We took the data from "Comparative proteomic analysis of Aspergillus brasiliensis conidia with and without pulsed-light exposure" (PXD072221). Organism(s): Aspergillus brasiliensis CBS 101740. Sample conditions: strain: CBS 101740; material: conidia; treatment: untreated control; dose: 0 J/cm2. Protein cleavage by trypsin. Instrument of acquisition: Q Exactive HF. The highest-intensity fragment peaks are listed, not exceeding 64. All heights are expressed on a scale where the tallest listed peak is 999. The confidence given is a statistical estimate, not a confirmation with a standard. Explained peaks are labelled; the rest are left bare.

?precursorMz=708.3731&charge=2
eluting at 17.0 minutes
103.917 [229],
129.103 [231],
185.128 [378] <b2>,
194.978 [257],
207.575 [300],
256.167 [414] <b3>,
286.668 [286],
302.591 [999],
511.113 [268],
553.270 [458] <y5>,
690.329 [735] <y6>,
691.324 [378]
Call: AIALDNKHGFSSR, 90%
Elemental formula: C61H98N20O19; Bonds covered: 4 of 12; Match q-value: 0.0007; Source protein: RRM domain-containing protein (ASPBRDRAFT_43218, A0A1L9UJI4); Measured neutral mass: 1414.732 Da; Residues the ladder does not order: A1-I2, L4-K7, G9-R13